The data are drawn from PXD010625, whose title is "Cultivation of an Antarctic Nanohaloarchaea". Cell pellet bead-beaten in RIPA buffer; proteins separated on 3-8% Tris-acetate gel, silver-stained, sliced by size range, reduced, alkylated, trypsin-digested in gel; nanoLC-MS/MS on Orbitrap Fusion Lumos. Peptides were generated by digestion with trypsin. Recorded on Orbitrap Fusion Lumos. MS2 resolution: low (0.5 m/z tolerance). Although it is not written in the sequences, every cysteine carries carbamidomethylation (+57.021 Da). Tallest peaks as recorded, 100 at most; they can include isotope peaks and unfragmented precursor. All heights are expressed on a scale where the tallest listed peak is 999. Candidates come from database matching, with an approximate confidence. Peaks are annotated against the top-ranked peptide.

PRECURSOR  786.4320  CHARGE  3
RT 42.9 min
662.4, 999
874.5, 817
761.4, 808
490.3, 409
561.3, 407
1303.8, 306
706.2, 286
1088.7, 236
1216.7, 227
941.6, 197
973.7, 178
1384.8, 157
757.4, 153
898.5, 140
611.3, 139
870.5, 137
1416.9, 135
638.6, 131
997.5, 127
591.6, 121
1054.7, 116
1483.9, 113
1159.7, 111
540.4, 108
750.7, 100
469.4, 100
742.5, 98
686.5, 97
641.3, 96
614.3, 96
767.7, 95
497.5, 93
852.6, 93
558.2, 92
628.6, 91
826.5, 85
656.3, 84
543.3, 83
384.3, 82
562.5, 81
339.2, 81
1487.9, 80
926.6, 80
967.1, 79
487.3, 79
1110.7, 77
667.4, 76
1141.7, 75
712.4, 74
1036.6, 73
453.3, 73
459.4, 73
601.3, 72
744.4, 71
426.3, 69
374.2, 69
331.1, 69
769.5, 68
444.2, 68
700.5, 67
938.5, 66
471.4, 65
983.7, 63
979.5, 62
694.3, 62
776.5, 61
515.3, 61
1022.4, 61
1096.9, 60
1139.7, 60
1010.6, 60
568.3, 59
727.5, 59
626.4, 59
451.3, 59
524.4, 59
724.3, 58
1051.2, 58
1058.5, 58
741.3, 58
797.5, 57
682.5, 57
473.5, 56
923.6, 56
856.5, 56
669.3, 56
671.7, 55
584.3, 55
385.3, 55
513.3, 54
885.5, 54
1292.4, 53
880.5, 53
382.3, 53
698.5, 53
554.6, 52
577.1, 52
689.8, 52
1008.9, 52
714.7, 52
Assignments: 490.3 y4 | 561.3 y5 +A | 662.4 y6 +T | 761.4 y7 +V | 874.5 y8 +L | 973.7 y9 +V | 1088.7 y10 +D | 1159.7 y11 +A | 1216.7 y12 +G | 1303.8 y13 +S | 1416.9 y14 +L | 1487.9 y15 +A | 374.2 b5 | 487.3 b6 +I | 558.2 b7 +A | 686.5 b9 +AG | 757.4 b10 +A | 870.5 b11 +L | 941.6 b12 +A | 1054.7 b13 +L | 1384.8 b17 | 1483.9 b18 +V | 742.5 b18++ | 543.3 y5-H2O | 469.4 b6-H2O | 540.4 b7-H2O | 611.3 b8-H2O | 923.6 b12-H2O | 459.4 a6 | 562.5 y5 M+1
Putative peptide: SSAAGIAAGALALSGADVLVTAPAFR
Reliability: confident, 99%
Alternative assignments: none
Modifications: none
Formula: C104H173N29O33
Precursor mass error: -0.4 ppm
Cleavages seen: 17 of 25
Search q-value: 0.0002
Precursor neutral mass: 2356.274 Da
Stretches of unproven order: S1-G5, A8-G9, P23-R26